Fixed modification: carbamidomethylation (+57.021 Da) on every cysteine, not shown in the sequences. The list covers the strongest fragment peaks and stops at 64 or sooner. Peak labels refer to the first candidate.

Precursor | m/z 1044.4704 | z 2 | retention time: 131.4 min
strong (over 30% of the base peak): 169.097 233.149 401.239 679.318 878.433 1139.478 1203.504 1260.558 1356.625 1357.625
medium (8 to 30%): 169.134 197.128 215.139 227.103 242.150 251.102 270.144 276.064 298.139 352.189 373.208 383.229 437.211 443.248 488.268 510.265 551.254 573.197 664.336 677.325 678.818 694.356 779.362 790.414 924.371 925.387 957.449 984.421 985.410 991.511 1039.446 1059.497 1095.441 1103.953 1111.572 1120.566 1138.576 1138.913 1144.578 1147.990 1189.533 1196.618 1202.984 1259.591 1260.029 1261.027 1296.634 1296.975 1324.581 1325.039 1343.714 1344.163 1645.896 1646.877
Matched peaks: y3 +YGL at 352.189, y8 at 924.371, b6 at 694.356, b6-NH3 at 677.325, b7-NH3 at 790.414
Proposed peptides:
1. GFVNLYLQDNPEACDYGL, probability 0.60
Neutral mass: 2086.926 Da

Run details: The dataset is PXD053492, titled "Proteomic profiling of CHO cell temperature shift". Sample: Cricetulus griseus. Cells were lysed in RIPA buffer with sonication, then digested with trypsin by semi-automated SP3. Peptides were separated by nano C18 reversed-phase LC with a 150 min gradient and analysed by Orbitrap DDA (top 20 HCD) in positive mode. Sample details: strain: CHO-K1 (monoclonal antibody producing); material: cells; medium: SFM-II; treatment: 37 °C (no shift). The digestion used trypsin. Instrument = Orbitrap Eclipse; fragmentation = HCD.